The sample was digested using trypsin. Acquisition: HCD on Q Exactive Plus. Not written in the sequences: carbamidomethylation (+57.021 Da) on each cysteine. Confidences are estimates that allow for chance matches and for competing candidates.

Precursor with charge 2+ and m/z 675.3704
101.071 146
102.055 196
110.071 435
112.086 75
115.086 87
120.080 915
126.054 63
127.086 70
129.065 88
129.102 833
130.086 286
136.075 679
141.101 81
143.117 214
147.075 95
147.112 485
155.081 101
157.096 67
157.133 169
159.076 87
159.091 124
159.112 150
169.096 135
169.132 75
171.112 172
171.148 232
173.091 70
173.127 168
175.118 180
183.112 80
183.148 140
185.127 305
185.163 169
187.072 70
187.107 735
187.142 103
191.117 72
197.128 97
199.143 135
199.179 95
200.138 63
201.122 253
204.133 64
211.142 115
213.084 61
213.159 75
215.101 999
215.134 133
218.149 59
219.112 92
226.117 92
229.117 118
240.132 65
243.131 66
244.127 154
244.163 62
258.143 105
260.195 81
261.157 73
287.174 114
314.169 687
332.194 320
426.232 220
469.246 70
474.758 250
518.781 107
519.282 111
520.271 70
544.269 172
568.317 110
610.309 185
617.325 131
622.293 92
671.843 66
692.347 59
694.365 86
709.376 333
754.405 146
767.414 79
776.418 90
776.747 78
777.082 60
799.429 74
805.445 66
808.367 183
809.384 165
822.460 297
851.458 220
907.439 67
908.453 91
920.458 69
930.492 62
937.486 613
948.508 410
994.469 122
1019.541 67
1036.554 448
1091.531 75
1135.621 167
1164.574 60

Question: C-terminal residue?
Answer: The residue is lysine (K).

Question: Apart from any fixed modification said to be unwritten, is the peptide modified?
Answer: No.

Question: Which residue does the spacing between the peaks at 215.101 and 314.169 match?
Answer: Gap of 99.068 observed, consistent with residue mass 99.068 for valine (V).

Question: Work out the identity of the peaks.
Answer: 147.11 = y1, 610.31 = y4, 709.38 = y5, 822.46 = y6, 937.49 = y7, 469.25 = y7^2, 1036.55 = y8, 518.78 = y8^2, 1135.62 = y9, 568.32 = y9^2, 215.10 = b2, 314.17 = b3, 129.10 = y1-H2O, 130.09 = y1-NH3, 692.35 = y5-NH3, 920.46 = y7-NH3, 187.11 = a2, 112.09 = Imm-R-NH3, 120.08 = Imm-F, 519.28 = y8^2 iso1

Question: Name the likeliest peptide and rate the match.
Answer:
* DVVVDIVCFRK - 0.90